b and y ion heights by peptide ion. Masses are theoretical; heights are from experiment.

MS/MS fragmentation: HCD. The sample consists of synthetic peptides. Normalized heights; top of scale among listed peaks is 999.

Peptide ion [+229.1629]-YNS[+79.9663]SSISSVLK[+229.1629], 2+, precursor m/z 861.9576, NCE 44
376.276 999 y1
393.234 709 b1
489.360 500 y2
507.276 430 b2
588.428 130 y3
675.460 110 y4
762.492 150 y5
875.576 50 y6

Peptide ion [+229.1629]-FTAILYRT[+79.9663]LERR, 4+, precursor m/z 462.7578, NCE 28
166.114 240 y2++
175.119 160 y1
230.635 70 y3++
287.177 140 y4++
377.239 240 b1
433.903 80 y9+++
478.286 260 b2
537.266 100 y7++
549.323 999 b3
593.808 290 y8++
650.350 80 y9++
662.407 380 b4

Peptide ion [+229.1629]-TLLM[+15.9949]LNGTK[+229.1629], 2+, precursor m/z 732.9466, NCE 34
331.218 909 b1
376.276 619 y1
444.302 999 b2
477.323 170 y2
534.345 539 y3
557.386 949 b3
567.841 10 y8++
648.388 639 y4
704.421 300 b4
761.472 470 y5
817.505 90 b5
908.507 120 y6
931.548 70 b6
988.570 30 b7
1021.591 70 y7
1089.618 20 b8
1134.675 60 y8

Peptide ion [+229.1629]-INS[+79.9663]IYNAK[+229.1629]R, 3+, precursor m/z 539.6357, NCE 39
175.119 999 y1
266.692 60 y2++
302.211 230 y3++
343.254 509 b1
359.232 280 y4++
440.764 360 y5++
457.297 480 b2
497.306 629 y6++
717.457 90 y4
880.520 80 y5

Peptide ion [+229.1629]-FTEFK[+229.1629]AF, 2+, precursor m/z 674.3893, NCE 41
166.086 70 y1
377.239 500 b1
478.286 270 b2
556.331 200 b5++
591.850 120 b6++
594.381 420 y3
607.329 999 b3
741.450 400 y4
754.397 490 b4
870.492 220 y5
971.540 440 y6

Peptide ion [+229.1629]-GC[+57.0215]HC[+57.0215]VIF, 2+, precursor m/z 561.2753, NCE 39
166.086 20 y1
279.170 20 y2
372.660 999 b4++
422.194 150 b5++
447.222 120 b2
584.281 450 b3
744.312 90 b4
843.380 30 b5

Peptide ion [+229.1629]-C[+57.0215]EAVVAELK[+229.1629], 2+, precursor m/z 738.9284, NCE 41
376.276 519 y1
390.201 370 b1
489.360 440 y2
519.243 669 b2
590.281 999 b3
618.402 230 y3
689.349 859 b4
689.440 240 y4
788.417 400 b5
859.455 300 b6
887.576 120 y6
958.613 110 y7
988.497 300 b7
1087.656 60 y8
1101.581 70 b8

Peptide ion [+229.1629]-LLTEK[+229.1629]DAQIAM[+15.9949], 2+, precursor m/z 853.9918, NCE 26
166.053 50 y1
237.090 50 y2
343.254 80 b1
350.174 30 y3
456.338 60 b2
579.860 390 b6++
615.379 30 b7++
679.408 380 b8++
735.950 809 b9++
771.469 999 b10++
1021.555 40 y7
1043.687 30 b5
1158.714 90 b6
1229.751 50 b7
1251.645 40 y9
1357.809 90 b8
1364.729 70 y10
1470.893 50 b9
1541.930 30 b10

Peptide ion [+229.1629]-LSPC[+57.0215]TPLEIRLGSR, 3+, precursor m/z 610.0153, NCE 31
175.119 240 y1
262.151 20 y2
294.682 20 y5++
319.172 50 y3
343.254 270 b1
351.224 999 y6++
430.286 280 b2
432.257 100 y4
520.814 110 y9++
527.339 10 b3
571.338 110 y10++
588.358 290 y5
651.353 20 y11++
687.370 160 b4
698.895 70 b10++
699.880 400 y12++
743.396 539 y13++
755.437 20 b11++
783.947 30 b12++
788.417 350 b5
827.463 310 b13++
943.568 20 y8
998.554 50 b7
1127.597 280 b8
1240.681 10 b9

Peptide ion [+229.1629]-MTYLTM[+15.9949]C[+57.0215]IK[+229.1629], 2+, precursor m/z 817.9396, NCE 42
361.211 859 b1
376.276 879 y1
462.258 999 b2
489.360 480 y2
625.322 859 b3
649.390 300 y3
738.406 500 b4
839.453 300 b5

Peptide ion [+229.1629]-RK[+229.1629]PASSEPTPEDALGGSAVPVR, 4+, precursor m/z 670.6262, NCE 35
175.119 110 y1
186.124 10 y3++
274.187 10 y2
371.240 240 y3
405.580 40 b7+++
437.931 60 b8+++
470.309 110 y4
471.614 110 b9+++
503.965 20 b10+++
541.346 110 y5
543.345 30 b6++
546.979 80 b11+++
585.321 619 b12+++
607.867 210 b7++
609.000 160 b13+++
628.378 100 y6
656.393 80 b8++
684.709 10 b16+++
685.399 360 y7
706.917 450 b9++
742.421 999 y8
755.443 20 b10++
819.964 90 b11++
855.505 170 y9
877.478 879 b12++
912.996 440 b13++
926.542 50 y10
969.538 30 b14++
1041.569 40 y11
1070.076 10 b17++
1170.611 10 y12
1214.726 30 b7
1267.664 10 y13
1412.826 10 b9

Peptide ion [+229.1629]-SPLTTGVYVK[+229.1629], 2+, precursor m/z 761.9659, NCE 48
317.202 999 b1
376.276 699 y1
414.255 80 b2
475.344 270 y2
527.339 240 b3
628.387 120 b4
638.407 210 y3
729.434 70 b5
737.476 20 y4
786.456 180 b6
794.497 50 y5
885.524 50 b7
895.545 30 y6
996.593 10 y7